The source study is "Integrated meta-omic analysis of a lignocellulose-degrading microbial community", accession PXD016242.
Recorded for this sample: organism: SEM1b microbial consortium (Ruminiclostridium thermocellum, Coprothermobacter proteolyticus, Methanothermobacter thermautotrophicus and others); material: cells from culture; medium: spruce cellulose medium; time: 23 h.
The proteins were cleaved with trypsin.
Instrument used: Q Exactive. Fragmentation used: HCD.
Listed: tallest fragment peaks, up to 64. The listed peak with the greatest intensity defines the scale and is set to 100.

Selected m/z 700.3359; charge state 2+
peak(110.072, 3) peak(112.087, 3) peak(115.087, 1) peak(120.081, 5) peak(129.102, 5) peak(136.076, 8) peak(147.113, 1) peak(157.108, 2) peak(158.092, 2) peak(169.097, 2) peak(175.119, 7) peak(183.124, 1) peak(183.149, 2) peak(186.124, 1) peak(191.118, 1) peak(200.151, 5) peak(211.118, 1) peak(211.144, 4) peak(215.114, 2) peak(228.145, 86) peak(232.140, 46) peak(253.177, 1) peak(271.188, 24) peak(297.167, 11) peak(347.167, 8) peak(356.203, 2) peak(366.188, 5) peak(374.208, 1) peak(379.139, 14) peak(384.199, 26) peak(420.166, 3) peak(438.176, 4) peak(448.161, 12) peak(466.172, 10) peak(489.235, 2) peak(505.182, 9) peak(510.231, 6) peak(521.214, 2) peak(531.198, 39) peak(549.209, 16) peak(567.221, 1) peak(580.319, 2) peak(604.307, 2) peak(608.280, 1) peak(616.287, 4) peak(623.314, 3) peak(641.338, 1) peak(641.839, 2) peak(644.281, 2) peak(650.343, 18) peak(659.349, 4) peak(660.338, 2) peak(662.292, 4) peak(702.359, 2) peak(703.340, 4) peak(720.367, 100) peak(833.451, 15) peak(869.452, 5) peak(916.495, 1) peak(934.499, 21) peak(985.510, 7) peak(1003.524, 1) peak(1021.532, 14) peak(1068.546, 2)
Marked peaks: 175.119 = y1 +R, 232.140 = y2 +G, 347.167 = y3 +D, 510.231 = y4 +Y, 623.314 = y5 +L, 720.367 = y6 +P, 833.451 = y7 +I, 934.499 = y8 +T, 1021.532 = y9 +S, 228.145 = b2 +RA, 379.139 = b3 +C[Trioxidation], 466.172 = b4 +S, 567.221 = b5 +T, 157.108 = y1-18, 158.092 = y1-17, 215.114 = y2-17, 702.359 = y6-18, 703.340 = y6-17, 916.495 = y8-18, 1003.524 = y9-18, 211.118 = b2-17, 448.161 = b4-18, 549.209 = b5-18, 662.292 = b6-18, 200.151 = a2, 438.176 = a4, 183.149 = int IP-28, 211.144 = int IP, 374.208 = int PLY, 489.235 = int PLYD, 112.087 = immonium R-17, 136.076 = immonium Y
Call: RAC[Trioxidation]STIPLYDGR, probability 90%
Modified residues: trioxidation on C3; Formula: C57H94N18O21S; Calculated monoisotopic mass: 1398.6562 Da; From protein: Coenzyme F420 hydrogenase subunit alpha (frhA, P19496); Measured neutral mass: 1398.657 Da; Order not fixed by the main ion series: R1-A2